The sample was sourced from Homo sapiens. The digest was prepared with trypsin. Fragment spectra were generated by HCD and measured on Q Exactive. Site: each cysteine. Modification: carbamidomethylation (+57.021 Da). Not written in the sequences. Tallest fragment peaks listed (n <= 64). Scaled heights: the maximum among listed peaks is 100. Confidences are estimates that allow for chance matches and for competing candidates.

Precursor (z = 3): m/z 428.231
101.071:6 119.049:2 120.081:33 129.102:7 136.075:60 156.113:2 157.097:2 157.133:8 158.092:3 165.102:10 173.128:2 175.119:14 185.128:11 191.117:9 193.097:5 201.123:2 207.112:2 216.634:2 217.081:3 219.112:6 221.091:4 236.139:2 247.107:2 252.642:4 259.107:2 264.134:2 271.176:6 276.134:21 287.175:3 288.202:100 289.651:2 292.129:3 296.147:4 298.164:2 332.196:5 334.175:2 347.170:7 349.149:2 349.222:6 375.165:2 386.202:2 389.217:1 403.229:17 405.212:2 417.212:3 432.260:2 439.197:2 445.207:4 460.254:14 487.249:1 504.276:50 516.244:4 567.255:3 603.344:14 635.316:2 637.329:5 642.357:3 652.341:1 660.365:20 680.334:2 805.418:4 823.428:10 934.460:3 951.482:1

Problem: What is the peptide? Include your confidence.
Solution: IAFQYGVTDLR [0.99]

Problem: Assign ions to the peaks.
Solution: 288.202 = y2; 136.075 = imm. Y; 504.276 = y4; 120.081 = imm. F; 276.134 = internal FQ; 660.365 = y6; 403.229 = y3; 175.119 = y1; 603.344 = y5; 460.254 = b4; 185.128 = b2; 823.428 = y7; 191.117 = internal AF-CO; 157.133 = a2; 129.102 = internal GV-CO; 347.170 = internal AFQ; 219.112 = internal AF; 101.071 = imm. Q; 271.176 = y2-NH3; 332.196 = b3; 193.097 = internal YG-CO; 221.091 = internal YG; 805.418 = y7-H2O; 252.642 = y4^2; 642.357 = y6-H2O; 292.129 = internal QY; 158.092 = y1-NH3; 217.081 = internal TD; 934.460 = y8-NH3; 439.197 = internal FQY; 680.334 = b6; 201.123 = internal VT; 264.134 = internal QY-CO; 157.097 = internal GV; 386.202 = y3-NH3; 349.149 = internal QYG; 173.128 = internal VT-CO; 432.260 = a4; 487.249 = y4-NH3; 652.341 = a6; 951.482 = y8